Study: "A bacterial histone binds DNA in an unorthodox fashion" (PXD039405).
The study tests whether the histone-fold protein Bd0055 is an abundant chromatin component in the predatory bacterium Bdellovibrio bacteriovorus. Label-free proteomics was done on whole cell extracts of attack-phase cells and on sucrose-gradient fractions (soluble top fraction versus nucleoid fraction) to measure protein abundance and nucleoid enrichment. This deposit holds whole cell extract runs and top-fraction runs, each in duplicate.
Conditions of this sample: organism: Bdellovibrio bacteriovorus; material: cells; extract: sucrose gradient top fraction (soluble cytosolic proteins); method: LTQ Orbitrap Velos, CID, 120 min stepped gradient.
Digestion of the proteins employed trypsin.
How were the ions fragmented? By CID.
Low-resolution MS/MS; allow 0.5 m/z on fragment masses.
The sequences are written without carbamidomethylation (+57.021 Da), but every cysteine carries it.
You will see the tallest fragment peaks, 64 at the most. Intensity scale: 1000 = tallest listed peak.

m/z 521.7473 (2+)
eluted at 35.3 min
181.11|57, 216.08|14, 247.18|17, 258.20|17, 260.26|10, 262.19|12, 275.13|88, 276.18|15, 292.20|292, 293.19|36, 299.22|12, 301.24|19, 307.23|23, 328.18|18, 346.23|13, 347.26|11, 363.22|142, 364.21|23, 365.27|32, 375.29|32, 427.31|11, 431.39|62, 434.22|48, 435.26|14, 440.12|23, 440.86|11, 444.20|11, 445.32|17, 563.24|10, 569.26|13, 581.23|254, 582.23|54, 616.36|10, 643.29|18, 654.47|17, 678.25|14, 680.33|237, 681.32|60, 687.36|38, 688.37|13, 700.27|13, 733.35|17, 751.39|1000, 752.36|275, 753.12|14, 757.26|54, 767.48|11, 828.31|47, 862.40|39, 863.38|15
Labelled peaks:
ion	m/z
y3+	365.27
y5+	581.23
y6+	680.33
y7+	751.39
b2+	292.20
b3+	363.22
y8-NH3+	862.40
y8-H2O++	431.39
b2-NH3+	275.13
a4+	434.22
b3+ isotope	364.21
y5+ isotope	582.23
y6+ isotope	681.32
y7+ isotope	752.36
y8-NH3+ isotope	863.38
Peptide call: YQAVTDM[Oxidation]AK - 99%
Modified residues: oxidation on M7
Chemical formula: C44H71N11O16S
Matched intensity: 79%
Backbone bonds with an ion: 4 of 8
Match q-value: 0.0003
Measured neutral mass: 1041.480 Da
Residues the ladder does not order: Y1-Q2, T5-D6, M7-K9